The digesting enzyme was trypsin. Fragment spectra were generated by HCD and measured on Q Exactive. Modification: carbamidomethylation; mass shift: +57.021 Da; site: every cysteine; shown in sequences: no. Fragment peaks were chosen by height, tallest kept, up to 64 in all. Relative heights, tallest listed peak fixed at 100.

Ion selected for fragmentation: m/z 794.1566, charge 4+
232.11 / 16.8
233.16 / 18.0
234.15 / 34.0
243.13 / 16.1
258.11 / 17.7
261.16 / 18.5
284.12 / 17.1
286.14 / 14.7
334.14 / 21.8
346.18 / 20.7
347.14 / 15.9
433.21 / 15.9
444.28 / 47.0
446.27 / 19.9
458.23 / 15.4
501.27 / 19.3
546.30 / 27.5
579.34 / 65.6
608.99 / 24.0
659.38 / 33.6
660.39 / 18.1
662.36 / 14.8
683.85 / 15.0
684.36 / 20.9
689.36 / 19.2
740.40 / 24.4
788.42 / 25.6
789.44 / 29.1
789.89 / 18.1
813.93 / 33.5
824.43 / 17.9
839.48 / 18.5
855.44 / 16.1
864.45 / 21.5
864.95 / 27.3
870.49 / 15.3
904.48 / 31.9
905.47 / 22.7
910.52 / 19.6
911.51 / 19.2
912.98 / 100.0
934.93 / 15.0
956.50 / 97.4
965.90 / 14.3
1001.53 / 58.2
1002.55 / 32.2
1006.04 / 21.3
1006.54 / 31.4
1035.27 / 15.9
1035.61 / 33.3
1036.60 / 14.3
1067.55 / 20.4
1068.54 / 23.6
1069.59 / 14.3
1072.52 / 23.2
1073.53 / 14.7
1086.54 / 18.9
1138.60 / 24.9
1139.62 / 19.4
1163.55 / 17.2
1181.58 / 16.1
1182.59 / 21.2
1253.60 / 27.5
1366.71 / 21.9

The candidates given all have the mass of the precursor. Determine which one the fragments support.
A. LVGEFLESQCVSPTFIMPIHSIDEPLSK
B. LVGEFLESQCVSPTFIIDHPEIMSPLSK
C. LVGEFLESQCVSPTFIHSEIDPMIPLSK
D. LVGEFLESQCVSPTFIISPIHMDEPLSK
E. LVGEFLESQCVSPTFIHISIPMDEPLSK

Select B (LVGEFLESQCVSPTFIIDHPEIMSPLSK). Matches (b and y ions) = 16 for A, 21 for B, 15 for C, 16 for D and 15 for E.

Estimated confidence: confident
Identified fragments: y16++ 912.98, y17++ 956.50, y9 1001.53, y4 444.28, y2 234.15, b6 659.38, y14++ 813.93, y8 904.48, y18++ iso1 1006.54, y11 1253.60, b5 546.30, y15++ iso1 864.95, b7 788.42, y10 1138.60, y13++ 740.40, y16+++ 608.99, y12 1366.71, int. GEF 334.14, y15++ 864.45, y18++ 1006.04, int. PTF 346.18, y9++ 501.27, int. FL 261.16, parent-NH3++++ 789.89, int. FL-CO 233.16, b10 1163.55, y15-H2O++ 855.44, int. LE 243.13, int. CVS 347.14, int. VGEF 433.21, int. LESQ 458.23, y12++ 683.85, y6 662.36, int. VGE 286.14